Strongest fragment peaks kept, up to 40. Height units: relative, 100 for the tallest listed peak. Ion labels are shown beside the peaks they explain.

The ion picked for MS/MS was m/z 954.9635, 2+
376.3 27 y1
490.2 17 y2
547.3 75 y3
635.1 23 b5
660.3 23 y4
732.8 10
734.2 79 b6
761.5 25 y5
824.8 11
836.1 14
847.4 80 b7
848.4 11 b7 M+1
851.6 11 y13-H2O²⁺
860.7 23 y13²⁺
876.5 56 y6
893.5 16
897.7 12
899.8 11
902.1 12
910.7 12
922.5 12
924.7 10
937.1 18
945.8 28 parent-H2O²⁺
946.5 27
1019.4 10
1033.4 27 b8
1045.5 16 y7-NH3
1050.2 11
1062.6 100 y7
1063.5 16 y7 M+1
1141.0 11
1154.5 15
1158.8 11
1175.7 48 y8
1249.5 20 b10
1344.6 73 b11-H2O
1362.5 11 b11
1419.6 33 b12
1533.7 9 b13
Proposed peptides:
1) [Acetyl]-M[Oxidation]QSDDVIWDTLGNK[TMT6plex] [secure, 99%]
Modifications: acetylation on the N-terminus, oxidation on M1 and a TMT 6/10/11-plex tag on K14 | Chemical formula: C79[13C]4H130N19[15N]O29S | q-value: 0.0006 | Protein: Protein MAK16 homolog (MAK16, Q9BXY0) | Order not fixed by the main ion series: Q2-D5

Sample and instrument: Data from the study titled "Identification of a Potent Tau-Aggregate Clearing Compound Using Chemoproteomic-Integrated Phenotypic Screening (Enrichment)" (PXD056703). Taxon: Homo sapiens. The sample: strain: SH-SY5Y; material: cell lysate; extract: streptavidin enrichment of probe-labelled proteins. Protease: trypsin. The spectra come from Orbitrap Fusion Lumos, and fragmentation was by CID. The fragment scans are low resolution (about ±0.5 m/z).